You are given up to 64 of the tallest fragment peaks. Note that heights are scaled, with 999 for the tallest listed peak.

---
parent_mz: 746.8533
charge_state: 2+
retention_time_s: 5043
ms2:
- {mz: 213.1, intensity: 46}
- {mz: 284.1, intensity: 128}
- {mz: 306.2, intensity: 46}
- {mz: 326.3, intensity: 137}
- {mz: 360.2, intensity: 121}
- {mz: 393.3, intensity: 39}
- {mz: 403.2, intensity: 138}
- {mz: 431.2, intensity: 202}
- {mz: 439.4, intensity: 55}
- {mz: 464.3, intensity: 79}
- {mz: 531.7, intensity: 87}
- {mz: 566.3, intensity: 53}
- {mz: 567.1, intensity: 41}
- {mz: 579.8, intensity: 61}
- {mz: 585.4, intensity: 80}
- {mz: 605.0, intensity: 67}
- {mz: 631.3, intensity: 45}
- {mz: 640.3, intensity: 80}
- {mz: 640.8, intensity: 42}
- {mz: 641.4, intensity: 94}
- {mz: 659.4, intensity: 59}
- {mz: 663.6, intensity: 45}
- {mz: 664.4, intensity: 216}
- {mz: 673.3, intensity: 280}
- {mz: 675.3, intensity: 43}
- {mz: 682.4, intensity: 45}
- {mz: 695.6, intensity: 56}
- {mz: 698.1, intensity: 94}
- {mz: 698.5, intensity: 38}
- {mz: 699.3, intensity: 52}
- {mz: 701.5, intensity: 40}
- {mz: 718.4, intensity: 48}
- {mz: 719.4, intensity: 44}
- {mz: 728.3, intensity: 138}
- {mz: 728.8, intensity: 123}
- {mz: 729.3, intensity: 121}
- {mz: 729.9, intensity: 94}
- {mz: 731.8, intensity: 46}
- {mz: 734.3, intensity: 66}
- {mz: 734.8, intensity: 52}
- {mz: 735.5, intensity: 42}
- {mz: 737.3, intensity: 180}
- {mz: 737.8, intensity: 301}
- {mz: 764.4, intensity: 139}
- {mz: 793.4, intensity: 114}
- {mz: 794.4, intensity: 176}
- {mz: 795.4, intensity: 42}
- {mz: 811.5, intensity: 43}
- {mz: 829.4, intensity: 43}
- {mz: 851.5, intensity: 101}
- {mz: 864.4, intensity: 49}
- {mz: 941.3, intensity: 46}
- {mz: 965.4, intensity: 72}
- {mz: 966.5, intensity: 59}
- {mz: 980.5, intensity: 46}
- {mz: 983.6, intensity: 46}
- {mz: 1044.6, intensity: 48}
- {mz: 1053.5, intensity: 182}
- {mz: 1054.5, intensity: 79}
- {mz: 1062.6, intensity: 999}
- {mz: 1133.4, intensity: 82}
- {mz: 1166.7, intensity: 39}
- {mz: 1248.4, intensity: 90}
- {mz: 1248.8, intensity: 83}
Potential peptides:
1. FPDAPTAEAEAFAR - 99%
Modified residues: none
Monoisotopic mass: 1491.6994 Da
Share of listed intensity explained: 47%
Backbone bonds with an ion: 10 of 13
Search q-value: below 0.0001
Protein match: Transmembrane protein 242 (AB1Y20_002569, A0AB34JBF5)
Location: 57-70
Organism: Prymnesium parvum
Order not fixed by the main ion series: A9-E10, F12-R14
Peak identities: 393.3 y3 | 464.3 y4 | 664.4 y6 | 793.4 y7 | 864.4 y8 | 965.4 y9 | 1062.6 y10 | 531.7 y10(2+) | 1133.4 y11 | 1248.4 y12 | 673.3 y13(2+) | 360.2 b3 | 431.2 b4 | 829.4 b8 | 1044.6 y10-H2O | 682.4 b7-H2O | 403.2 a4 | 737.8 p-H2O(2+)

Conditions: The sample derives from Prymnesium parvum. Experimental condition: strain: 12B1; material: lyophilized cell pellet; extract: tryptic peptides (urea/SDS lysate). Digested with trypsin. Spectra from Orbitrap Fusion, fragmentation method CID. The fragment scans are low resolution (about ±0.5 m/z).